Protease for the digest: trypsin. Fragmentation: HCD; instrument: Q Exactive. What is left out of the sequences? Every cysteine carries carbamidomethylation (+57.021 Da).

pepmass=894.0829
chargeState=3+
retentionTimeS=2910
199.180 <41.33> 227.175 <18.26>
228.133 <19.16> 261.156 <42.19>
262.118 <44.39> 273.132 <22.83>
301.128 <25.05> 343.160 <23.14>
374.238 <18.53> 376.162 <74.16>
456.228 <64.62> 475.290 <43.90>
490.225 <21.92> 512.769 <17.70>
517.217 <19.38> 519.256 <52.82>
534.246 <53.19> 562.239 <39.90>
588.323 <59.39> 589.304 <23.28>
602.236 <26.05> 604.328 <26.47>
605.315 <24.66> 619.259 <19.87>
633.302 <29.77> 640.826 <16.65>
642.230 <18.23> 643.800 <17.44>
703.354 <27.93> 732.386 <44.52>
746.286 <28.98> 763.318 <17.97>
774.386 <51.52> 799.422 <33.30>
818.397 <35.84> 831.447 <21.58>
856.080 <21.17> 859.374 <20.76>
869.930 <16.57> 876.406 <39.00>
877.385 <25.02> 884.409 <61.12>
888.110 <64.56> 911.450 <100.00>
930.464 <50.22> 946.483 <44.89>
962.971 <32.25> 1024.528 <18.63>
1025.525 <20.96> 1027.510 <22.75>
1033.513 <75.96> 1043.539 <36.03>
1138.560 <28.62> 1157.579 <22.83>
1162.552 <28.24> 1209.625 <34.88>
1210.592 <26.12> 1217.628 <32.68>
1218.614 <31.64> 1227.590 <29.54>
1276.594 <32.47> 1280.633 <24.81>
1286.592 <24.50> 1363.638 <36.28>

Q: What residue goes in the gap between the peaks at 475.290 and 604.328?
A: Peak-to-peak difference 129.038; matches glutamate (E), residue mass 129.043.

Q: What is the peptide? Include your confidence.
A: LKDLEEAMLNCSNESDVQETLNK
How sure: confident, 99%

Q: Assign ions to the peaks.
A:
  261.156 y_2
  374.238 y_3
  475.290 y_4
  604.328 y_5
  732.386 y_6
  831.447 y_7
  946.483 y_8
  1033.513 y_9
  1162.552 y_10
  1276.594 y_11
  1363.638 y_12
  799.422 b_7
  930.464 b_8
  1043.539 b_9
  1157.579 b_10
  1025.525 b_9-H2O
  859.374 b_15-NH3++
  343.160 internal-DVQ
Apparently also in the isolation window: LLNNGDKWESEIAANIHADHLYR/3 at m/z 893.78, with b_2 227.175, y_4 588.323, y_5 703.354, y_6 774.386, y_7 911.450, y_8 1024.528, b_11 1286.592